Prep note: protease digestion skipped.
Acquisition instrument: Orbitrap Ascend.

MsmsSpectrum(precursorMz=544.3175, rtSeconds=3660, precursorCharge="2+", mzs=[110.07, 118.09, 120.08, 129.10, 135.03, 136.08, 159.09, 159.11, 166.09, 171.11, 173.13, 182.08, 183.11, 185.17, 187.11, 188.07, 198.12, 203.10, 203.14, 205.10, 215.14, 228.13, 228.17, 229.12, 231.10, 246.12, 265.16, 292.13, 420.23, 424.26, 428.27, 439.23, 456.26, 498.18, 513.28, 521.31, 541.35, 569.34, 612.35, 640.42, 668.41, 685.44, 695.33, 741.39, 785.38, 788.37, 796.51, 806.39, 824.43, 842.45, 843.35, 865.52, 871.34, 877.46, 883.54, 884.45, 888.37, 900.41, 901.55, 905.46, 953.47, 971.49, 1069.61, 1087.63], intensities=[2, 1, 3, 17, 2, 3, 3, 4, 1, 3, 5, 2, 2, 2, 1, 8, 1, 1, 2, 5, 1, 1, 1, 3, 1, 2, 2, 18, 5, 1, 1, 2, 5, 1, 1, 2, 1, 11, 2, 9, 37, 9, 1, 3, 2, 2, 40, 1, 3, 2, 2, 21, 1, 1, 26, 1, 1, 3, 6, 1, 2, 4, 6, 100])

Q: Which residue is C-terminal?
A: W, tryptophan.

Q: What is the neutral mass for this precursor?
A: The calculation (m/z − 1.00728) × 2 returns 1086.620 Da.

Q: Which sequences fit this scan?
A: RAVELVKSW
Conf.: 99%

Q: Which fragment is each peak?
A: y1 (205.10); y2 (292.13); y3 (420.23); b4 (456.26); b5 (569.34); b6 (668.41); b7 (796.51); b8 (883.54); b4-17 (439.23); b8-18 (865.52); a5 (541.35); a6 (640.42); p (1087.63); internal AV (171.11); internal VK (228.17); internal VE (229.12); imm(W) (159.09)